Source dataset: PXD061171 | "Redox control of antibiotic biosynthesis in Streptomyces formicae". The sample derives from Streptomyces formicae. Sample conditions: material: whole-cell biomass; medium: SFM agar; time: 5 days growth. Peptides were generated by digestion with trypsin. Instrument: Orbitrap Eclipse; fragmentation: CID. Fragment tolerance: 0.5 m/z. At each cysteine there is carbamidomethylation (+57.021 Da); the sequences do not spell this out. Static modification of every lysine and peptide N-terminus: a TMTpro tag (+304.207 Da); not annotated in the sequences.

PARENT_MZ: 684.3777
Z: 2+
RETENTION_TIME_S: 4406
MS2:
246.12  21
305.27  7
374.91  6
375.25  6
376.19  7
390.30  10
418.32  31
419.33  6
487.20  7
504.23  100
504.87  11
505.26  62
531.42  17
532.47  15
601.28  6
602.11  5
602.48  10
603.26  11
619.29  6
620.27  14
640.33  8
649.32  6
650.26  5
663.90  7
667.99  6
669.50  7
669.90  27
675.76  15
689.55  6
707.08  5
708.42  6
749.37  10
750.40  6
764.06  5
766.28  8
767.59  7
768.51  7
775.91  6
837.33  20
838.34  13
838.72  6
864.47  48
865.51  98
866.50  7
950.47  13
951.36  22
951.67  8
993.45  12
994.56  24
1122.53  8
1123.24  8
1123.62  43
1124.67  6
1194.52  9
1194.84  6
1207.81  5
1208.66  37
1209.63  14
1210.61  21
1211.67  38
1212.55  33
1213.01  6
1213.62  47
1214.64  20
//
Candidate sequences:
#1 IIAFDEEAR: secure
Mods: only the fixed ones
Elemental formula: C55[13C]7H99N13[15N]2O19
Theoretical neutral mass: 1366.7417 Da
Error: -0.6 ppm
Matched intensity: 33%
Cleavages seen: 7 of 8
Order not fixed by the main ion series: A8-R9
Peak annotations: 504.23 y4 | 864.47 b5 | 418.32 b1 | 246.12 y2 | 837.33 y7 | 531.42 b2 | 838.34 y7 13C | 950.47 y8 | 993.45 b6 | 749.37 b4 | 390.30 a1 | 602.48 b3 | 766.28 y6 | 1122.53 b7 | 487.20 y4-NH3 | 619.29 y5 | 750.40 b4 13C | 375.25 y3 | 601.28 y5-H2O